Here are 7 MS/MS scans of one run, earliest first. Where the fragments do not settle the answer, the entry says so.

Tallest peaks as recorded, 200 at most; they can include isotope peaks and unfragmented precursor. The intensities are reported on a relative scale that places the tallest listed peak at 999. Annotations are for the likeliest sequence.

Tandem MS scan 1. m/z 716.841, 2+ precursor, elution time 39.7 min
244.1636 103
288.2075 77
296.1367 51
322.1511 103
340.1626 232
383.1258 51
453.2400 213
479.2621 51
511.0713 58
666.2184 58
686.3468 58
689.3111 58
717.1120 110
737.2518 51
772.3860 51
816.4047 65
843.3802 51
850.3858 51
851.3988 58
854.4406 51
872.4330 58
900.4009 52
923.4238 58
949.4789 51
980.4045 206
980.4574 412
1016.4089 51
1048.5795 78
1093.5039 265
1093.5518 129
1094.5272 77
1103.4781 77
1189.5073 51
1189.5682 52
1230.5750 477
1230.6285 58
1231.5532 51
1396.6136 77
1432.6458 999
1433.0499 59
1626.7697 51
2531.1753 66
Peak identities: none made
Proposed sequence: none found

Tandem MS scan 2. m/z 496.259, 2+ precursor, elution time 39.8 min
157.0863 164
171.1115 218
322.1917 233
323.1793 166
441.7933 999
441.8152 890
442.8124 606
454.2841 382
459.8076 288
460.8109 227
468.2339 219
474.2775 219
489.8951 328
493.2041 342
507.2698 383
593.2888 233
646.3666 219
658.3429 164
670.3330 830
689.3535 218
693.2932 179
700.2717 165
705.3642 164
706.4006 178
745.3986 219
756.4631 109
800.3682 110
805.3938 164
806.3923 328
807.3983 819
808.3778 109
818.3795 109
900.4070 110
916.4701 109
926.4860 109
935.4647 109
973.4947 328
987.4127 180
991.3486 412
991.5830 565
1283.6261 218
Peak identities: 670.3330 y(5) | 807.3983 y(6) | 507.2698 y(4) | 322.1917 b(3) | 689.3535 b(6) | 800.3682 b(7)-NH3
Proposed sequence: AIHYFGQR (80%)

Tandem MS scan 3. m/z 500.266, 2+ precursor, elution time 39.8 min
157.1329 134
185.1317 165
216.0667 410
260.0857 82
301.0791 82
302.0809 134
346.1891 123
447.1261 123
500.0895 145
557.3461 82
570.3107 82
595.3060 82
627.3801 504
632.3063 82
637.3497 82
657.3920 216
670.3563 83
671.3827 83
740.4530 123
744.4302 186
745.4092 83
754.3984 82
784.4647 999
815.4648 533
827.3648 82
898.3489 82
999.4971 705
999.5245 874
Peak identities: none made
Proposed sequence: unknown

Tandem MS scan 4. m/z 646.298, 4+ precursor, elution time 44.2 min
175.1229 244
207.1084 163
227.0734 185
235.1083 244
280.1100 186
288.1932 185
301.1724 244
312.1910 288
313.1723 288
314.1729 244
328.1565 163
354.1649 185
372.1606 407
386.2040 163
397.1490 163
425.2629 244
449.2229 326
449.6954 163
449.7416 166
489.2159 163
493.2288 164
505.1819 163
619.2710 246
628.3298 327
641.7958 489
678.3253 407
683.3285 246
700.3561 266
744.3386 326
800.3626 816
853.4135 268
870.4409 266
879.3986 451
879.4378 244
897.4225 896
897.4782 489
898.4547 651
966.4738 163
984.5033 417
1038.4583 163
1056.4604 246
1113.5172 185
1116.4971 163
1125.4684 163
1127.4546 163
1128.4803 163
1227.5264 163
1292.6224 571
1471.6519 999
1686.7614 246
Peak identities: 897.4225 y(7) | 641.7958 precursor-H2O++++ | 372.1606 b(3) | 449.2229 y(7)++ | 1056.4604 b(9) | 235.1083 b(2) | 425.2629 y(3) | 879.4378 y(7)-H2O | 207.1084 a(2) | 449.6954 b(7)++ | 966.4738 y(8)-H2O | 1038.4583 b(9)-H2O | 1227.5264 y(10)
Proposed sequence: SFHFNQHGTAVEDQSPTNC(+57.02)IHR (75%)

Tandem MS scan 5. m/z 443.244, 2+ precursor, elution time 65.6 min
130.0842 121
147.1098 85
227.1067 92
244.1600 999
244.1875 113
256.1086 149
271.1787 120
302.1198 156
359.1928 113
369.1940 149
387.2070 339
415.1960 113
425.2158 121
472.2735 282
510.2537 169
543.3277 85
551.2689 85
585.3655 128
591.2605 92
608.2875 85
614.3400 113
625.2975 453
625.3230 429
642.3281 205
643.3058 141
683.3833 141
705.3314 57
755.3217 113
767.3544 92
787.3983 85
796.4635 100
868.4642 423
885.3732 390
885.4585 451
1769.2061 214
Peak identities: 625.2975 b(5)-NH3 | 472.2735 y(4) | 642.3281 b(5) | 130.0842 y(1)-NH3 | 359.1928 y(3)
Proposed sequence: REQLDPK (75%)

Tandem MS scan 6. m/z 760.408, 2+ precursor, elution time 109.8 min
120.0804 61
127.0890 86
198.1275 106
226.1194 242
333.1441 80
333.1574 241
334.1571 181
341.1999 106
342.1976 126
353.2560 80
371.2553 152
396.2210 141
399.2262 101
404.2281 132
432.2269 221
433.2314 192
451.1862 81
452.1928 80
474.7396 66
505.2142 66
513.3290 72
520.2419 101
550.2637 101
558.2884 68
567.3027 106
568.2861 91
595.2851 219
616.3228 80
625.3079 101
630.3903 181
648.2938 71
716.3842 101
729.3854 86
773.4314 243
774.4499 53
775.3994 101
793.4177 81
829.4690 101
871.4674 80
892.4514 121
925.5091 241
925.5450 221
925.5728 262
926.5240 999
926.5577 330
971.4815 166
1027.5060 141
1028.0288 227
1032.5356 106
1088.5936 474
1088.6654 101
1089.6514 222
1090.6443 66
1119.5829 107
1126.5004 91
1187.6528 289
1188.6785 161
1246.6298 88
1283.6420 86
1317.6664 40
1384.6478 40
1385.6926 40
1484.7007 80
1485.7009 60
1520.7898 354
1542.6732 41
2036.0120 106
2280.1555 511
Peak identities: 1088.5936 y(9) | 1187.6528 y(10) | 333.1574 b(3) | 432.2269 b(4) | 925.5450 y(8) | 595.2851 b(5) | 971.4815 b(9)-NH3 | 404.2281 a(4) | 120.0804 imm. F
Proposed sequence: GFQVYPAQPMLLR (50%)

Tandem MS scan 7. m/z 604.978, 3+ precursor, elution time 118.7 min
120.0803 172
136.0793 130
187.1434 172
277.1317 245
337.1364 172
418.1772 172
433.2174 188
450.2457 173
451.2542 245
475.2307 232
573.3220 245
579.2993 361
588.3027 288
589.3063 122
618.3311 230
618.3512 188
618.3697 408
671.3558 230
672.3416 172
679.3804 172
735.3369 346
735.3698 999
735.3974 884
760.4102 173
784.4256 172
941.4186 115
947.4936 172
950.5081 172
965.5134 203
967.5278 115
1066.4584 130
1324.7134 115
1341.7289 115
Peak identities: none made
Proposed sequence: no reliable match

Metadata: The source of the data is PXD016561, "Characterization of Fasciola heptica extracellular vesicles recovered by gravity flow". The biological material was derived from Fasciola hepatica. The enzyme used for digestion was trypsin.